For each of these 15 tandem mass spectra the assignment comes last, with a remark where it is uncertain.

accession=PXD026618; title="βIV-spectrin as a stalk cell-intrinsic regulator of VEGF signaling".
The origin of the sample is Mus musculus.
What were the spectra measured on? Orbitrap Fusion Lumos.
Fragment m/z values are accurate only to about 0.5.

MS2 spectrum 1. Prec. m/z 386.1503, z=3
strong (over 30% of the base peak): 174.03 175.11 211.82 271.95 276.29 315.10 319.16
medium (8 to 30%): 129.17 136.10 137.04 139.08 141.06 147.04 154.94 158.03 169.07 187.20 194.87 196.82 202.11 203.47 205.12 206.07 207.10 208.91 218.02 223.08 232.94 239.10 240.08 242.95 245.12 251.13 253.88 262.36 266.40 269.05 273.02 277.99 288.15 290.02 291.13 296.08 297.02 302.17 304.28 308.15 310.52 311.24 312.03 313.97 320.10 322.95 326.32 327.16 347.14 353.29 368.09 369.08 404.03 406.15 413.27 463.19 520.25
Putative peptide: THS[+79.9663]GSSGGSGSR
Estimated confidence: 40%
Could also be: THSGS[+79.9663]SGGSGSR, probability 35%; THSGSS[+79.9663]GGSGSR, probability 15%; T[+79.9663]HSGSSGGSGSR, probability 10%
The doubt is over which residue is modified.
Assigned peaks for the leading candidate: 175.11 y1, 319.16 y3, 239.10 b2, 406.15 y4 or b3, 463.19 y5, 304.28 y7 2+, 308.15 b3-H3PO4, 520.25 y6

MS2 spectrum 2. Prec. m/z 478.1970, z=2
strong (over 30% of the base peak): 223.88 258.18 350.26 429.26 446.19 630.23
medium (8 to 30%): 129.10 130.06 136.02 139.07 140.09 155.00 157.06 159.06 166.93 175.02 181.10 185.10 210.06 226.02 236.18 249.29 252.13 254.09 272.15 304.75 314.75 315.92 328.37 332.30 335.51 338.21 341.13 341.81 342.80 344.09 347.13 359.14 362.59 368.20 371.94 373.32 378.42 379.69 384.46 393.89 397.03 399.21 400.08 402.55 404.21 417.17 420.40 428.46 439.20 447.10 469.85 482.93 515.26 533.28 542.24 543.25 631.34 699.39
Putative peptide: ASS[+79.9663]PSPSSR
Estimated confidence: 98%
Calculated monoisotopic mass: 954.3808 Da
Assigned peaks: 350.26 y7-H3PO4 2+, 446.19 y4, 630.23 y6, 258.18 y5-H2O 2+, 223.88 y4 2+, 429.26 prec-H3PO4 2+, 533.28 y5, 447.10 y4 iso1, 175.02 y1, 157.06 y1-H2O, 631.34 y6 iso1, 699.39 y7-H3PO4, 159.06 b2

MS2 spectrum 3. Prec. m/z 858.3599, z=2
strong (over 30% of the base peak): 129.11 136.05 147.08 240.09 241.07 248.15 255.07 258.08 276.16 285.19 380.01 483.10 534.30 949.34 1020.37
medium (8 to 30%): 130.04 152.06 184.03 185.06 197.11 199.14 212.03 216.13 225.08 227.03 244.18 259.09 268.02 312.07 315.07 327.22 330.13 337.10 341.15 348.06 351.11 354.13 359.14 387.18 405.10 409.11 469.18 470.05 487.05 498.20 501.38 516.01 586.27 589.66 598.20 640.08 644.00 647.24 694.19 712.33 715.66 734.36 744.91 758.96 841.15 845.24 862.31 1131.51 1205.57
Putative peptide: TNS[+79.9663]QGQASQSLEEEK
Estimated confidence: 99%
Calculated monoisotopic mass: 1714.7047 Da
Assigned peaks: 129.11 y1-H2O, 534.30 y4, 1020.37 y9, 949.34 y8, 276.16 y2, 285.19 b3-H3PO4, 483.10 a4, 147.08 y1, 387.18 y3-H2O, 647.24 y5, 1131.51 y10-NH3, 734.36 y6, 470.05 b5-H3PO4, 405.10 y3, 862.31 y7, 1205.57 y11, 216.13 b2, 598.20 b6-H3PO4, 199.14 b2-NH3, 758.96 y14-H3PO4 2+

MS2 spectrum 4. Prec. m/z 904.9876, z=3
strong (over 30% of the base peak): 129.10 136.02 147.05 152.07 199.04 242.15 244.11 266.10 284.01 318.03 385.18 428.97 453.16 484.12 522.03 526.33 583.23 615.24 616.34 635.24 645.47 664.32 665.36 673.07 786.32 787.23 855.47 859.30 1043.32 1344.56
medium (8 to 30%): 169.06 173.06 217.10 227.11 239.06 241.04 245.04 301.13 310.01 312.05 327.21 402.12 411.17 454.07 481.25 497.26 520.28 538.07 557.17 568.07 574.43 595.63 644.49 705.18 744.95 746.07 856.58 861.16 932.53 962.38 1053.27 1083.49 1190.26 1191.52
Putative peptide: DGS[+79.9663]EQTDEEAEGPFS[+79.9663]DDEMVTHK
Estimated confidence: 60%
Could also be: DGSEQT[+79.9663]DEEAEGPFS[+79.9663]DDEMVTHK, probability 40%
The doubt is over which residue is modified.
Assigned peaks for the leading candidate: 385.18 y3, 284.01 y2, 786.32 y13 2+, 664.32 b13-H3PO4 2+, 147.05 y1, 484.12 y4, 129.10 y1-H2O, 266.10 y2-H2O, 1043.32 y9-H3PO4, 615.24 y5, 859.30 y7, 1053.27 b9-H2O, 173.06 b2, 644.49 y11-H3PO4 2+ or y10 2+, 312.05 a3

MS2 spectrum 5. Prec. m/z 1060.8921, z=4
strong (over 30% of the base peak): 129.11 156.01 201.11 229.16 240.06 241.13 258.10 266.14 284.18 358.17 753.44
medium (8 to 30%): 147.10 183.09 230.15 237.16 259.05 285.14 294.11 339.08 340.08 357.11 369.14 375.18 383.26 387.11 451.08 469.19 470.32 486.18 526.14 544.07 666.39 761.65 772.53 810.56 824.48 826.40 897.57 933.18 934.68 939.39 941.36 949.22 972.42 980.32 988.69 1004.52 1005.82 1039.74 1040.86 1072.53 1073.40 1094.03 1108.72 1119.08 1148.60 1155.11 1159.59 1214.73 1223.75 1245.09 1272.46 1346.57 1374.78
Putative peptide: VEEQVEDS[+79.9663]DDEEDDDS[+79.9663]HDDEEERES[+79.9663]TIASPVSVHK
Estimated confidence: 50%
Could also be: VEEQVEDS[+79.9663]DDEEDDDS[+79.9663]HDDEEEREST[+79.9663]IASPVSVHK, probability 35%; VEEQVEDS[+79.9663]DDEEDDDS[+79.9663]HDDEEERESTIAS[+79.9663]PVSVHK, probability 5%
The doubt is over which residue is modified.
Assigned peaks for the leading candidate: 284.18 y2, 229.16 b2, 201.11 a2, 266.14 y2-H2O, 129.11 y1-H2O, 358.17 b3, 753.44 y7, 470.32 y4, 486.18 b4, 1005.82 y25 3+ or y18-H3PO4 2+, 147.10 y1, 666.39 y6, 761.65 y14-H3PO4 2+, 824.48 y8, 383.26 y3, 810.56 y14 2+ or y21-H3PO4 3+, 469.19 b4-NH3 or y9 2+

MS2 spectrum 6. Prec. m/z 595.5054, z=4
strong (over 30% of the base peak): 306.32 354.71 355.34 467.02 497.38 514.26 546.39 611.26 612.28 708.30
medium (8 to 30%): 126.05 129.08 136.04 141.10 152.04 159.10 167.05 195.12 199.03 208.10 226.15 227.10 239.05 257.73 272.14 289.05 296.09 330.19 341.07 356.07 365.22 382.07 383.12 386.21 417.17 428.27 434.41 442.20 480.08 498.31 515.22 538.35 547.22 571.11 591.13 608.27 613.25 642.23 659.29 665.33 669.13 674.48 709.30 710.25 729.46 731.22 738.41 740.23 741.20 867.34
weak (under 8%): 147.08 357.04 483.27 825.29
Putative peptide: RDS[+79.9663]TEAPKPESS[+79.9663]PEPPPGQGR
Estimated confidence: 60%
Could also be: RDST[+79.9663]EAPKPESS[+79.9663]PEPPPGQGR, probability 20%; RDS[+79.9663]TEAPKPES[+79.9663]SPEPPPGQGR, probability 10%
The doubt is over which residue is modified.
Assigned peaks for the leading candidate: 306.32 y6 2+, 354.71 y7 2+, 514.26 y5, 708.30 y7, 611.26 y6, 709.30 y7 iso1, 515.22 y5 iso1, 434.41 b8-H3PO4 2+, 740.23 b6, 257.73 y5 2+, 669.13 b5, 674.48 b12-H3PO4 2+, 642.23 b6-H3PO4, 272.14 b2, 341.07 b3-H3PO4, 129.08 a1, 867.34 b8-H3PO4, 417.17 y4, 741.20 b6 iso1, 442.20 b4-H3PO4

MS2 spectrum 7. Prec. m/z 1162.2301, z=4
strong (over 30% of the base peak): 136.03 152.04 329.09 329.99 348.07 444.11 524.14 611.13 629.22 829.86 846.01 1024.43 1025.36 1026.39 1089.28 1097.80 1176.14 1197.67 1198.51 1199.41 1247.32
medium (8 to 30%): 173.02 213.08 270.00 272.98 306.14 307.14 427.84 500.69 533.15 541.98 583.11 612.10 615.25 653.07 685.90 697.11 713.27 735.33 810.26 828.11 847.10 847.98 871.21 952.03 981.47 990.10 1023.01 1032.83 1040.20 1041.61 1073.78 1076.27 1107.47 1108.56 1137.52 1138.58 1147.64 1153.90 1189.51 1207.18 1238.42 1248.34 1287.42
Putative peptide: unidentified

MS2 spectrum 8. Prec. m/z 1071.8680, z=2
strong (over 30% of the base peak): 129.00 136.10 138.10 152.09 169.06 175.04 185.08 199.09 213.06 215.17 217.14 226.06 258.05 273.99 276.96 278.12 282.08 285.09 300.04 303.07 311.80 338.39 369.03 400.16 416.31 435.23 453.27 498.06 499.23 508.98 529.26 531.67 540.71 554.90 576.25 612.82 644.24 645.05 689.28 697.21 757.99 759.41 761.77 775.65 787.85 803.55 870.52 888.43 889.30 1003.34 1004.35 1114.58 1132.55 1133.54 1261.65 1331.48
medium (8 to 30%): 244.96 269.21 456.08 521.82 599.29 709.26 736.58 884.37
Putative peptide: TS[+79.9663]SDDES[+79.9663]EEDEDDLLQR
Estimated confidence: 30%
Could also be: TS[+79.9663]S[+79.9663]DDESEEDEDDLLQR, probability 30%; TSS[+79.9663]DDES[+79.9663]EEDEDDLLQR, probability 10%; T[+79.9663]SS[+79.9663]DDESEEDEDDLLQR, probability 10%
The doubt is over which residue is modified.
Assigned peaks for the leading candidate: 416.31 y3, 888.43 y7, 175.04 y1, 1003.34 y8, 644.24 y5, 1132.55 y9, 759.41 y6, 529.26 y4, 889.30 y7 iso1, 285.09 y2-H2O, 645.05 y5 iso1, 1133.54 y9 iso1, 1261.65 y10, 258.05 b3-H3PO4, 697.21 b6-H2O, 303.07 y2, 269.21 b2

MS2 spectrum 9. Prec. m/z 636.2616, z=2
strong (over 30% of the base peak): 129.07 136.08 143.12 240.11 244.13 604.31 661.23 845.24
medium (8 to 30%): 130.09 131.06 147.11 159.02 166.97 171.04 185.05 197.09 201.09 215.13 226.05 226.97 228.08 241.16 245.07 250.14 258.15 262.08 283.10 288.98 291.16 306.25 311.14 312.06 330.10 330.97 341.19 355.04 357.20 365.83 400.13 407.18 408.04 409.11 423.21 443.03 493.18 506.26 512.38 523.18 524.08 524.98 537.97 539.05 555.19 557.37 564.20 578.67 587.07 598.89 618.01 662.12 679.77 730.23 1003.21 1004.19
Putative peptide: GLSADS[+79.9663]PASDGSK
Estimated confidence: 99%
Calculated monoisotopic mass: 1270.5078 Da
Assigned peaks: 143.12 a2, 129.07 y1-H2O, 845.24 y9-H3PO4, 240.11 b3-H2O, 661.23 y7, 171.04 b2, 493.18 y5, 147.11 y1, 258.15 b3, 564.20 y6, 730.23 y8-H3PO4, 291.16 y3, 311.14 b4-H2O, 662.12 y7 iso1

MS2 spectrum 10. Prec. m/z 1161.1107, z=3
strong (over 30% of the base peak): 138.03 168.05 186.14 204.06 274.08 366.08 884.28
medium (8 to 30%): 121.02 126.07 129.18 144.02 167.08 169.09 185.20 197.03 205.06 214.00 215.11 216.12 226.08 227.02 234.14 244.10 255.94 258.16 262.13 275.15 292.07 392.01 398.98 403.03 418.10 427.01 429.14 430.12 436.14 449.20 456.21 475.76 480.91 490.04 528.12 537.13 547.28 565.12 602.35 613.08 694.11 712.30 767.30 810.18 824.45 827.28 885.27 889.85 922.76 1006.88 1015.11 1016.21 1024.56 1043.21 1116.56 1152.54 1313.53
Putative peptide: not identified

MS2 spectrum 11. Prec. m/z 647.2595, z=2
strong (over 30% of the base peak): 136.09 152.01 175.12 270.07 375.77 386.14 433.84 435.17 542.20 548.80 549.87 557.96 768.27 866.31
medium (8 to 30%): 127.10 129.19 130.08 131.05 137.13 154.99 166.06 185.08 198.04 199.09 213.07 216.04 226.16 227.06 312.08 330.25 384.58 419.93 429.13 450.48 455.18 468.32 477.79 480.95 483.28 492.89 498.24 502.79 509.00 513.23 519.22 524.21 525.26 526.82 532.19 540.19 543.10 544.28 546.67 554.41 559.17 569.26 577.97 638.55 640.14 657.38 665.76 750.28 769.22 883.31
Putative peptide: SAGPDPESS[+79.9663]PGGR
Estimated confidence: 95%
Could also be: SAGPDPES[+79.9663]SPGGR, probability 5%
The doubt is over which residue is modified.
Calculated monoisotopic mass: 1292.5034 Da
Assigned peaks for the leading candidate: 386.14 y4, 433.84 y8 2+, 768.27 y8-H3PO4, 866.31 y8, 175.12 y1, 542.20 y6-H3PO4, 216.04 b3, 455.18 y5-H3PO4, 131.05 a2, 638.55 prec-H2O 2+, 640.14 y6, 883.31 y9-H3PO4, 198.04 b3-H2O

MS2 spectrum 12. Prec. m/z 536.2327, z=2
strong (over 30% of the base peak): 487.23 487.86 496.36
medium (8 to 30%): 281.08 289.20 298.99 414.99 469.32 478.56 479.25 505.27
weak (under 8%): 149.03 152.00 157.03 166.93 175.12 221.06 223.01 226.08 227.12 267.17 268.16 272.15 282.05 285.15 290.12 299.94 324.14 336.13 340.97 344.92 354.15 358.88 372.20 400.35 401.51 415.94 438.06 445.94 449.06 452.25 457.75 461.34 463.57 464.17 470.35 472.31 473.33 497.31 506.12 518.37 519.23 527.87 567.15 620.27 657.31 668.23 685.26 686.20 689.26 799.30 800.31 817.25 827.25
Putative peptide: RKS[+79.9663]DSENR
Estimated confidence: 98%
Calculated monoisotopic mass: 1070.4506 Da
Assigned peaks: 487.23 prec-H3PO4 2+, 289.20 y2, 505.27 y4, 469.32 b4-H3PO4, 685.26 b6-H3PO4, 175.12 y1, 354.15 b3-H3PO4, 285.15 b2, 620.27 y5, 689.26 y6-H3PO4, 272.15 y2-NH3, 686.20 b6-H3PO4 iso1, 799.30 b7-H3PO4, 267.17 b2-H2O, 506.12 y4 iso1, 452.25 b3

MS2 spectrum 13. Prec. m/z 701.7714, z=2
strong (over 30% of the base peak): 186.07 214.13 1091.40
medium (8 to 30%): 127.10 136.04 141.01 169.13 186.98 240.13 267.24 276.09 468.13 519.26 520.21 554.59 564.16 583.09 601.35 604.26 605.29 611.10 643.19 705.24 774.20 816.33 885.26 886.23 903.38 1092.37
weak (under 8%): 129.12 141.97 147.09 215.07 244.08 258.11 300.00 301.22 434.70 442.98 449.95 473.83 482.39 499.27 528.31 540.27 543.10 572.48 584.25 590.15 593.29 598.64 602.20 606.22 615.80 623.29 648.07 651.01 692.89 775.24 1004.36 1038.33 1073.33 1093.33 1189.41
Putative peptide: NVSTES[+79.9663]GENEEK
Estimated confidence: 60%
Could also be: NVST[+79.9663]ESGENEEK, probability 35%
The doubt is over which residue is modified.
Assigned peaks for the leading candidate: 186.07 a2, 214.13 b2, 1091.40 y10-H3PO4, 1092.37 y10-H3PO4 iso1, 519.26 y4, 705.24 y6, 903.38 y8-H3PO4, 774.20 y7-H3PO4, 276.09 y2, 692.89 prec-H2O 2+, 301.22 b3, 1189.41 y10, 648.07 y5, 129.12 y1-H2O, 147.09 y1, 1004.36 y9-H3PO4, 258.11 y2-H2O

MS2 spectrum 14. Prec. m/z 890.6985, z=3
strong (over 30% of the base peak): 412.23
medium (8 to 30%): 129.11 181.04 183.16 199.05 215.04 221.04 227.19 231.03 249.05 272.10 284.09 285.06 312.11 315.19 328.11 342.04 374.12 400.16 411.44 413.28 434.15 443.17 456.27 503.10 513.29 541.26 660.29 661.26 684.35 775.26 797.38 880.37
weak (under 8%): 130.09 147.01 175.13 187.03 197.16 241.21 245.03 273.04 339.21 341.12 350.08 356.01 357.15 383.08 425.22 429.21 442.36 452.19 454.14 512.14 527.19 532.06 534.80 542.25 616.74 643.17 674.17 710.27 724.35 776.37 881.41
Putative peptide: unidentified

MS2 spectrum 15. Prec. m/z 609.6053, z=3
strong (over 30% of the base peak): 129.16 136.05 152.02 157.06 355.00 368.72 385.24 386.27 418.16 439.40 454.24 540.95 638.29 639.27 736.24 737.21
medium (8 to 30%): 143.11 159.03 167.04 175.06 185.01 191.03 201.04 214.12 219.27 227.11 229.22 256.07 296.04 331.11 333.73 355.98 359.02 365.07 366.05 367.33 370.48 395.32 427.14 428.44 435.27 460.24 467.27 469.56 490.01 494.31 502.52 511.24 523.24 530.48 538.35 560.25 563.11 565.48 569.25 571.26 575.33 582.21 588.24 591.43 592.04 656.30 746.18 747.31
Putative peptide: unidentified